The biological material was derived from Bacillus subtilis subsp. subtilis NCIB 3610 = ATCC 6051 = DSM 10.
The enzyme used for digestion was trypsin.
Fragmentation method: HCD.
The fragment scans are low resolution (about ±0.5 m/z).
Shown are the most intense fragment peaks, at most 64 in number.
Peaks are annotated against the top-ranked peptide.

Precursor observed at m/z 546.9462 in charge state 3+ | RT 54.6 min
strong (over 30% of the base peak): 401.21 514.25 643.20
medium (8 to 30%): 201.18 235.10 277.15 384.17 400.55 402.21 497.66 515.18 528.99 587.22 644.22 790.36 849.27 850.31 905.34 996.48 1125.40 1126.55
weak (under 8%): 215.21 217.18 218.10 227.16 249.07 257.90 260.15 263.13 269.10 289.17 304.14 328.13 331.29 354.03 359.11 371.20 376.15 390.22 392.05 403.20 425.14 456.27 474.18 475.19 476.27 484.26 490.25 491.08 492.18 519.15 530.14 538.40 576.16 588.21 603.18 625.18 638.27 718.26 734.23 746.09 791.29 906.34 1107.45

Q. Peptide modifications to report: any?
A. No modification to report.

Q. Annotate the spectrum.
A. 304.14 y2 +ER | 401.21 y3 +P | 201.18 y3++ | 514.25 y4 +L | 643.20 y5 +E | 790.36 y6 +F | 905.34 y7 +D | 260.15 b2 +MK | 359.11 b3 +V | 474.18 b4 +D | 587.22 b5 +L | 734.23 b6 +F | 849.27 b7 +D | 425.14 b7++ | 996.48 b8 +F | 1125.40 b9 +E | 384.17 y3-NH3 | 625.18 y5-H2O | 1107.45 b9-H2O | 402.21 y3 iso1 | 515.18 y4 iso1 | 588.21 b5 iso1 | 644.22 y5 iso1 | 791.29 y6 iso1 | 850.31 b7 iso1 | 906.34 y7 iso1 | 1126.55 b9 iso1

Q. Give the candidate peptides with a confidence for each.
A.
#1 MKVDLFDFELPER	99%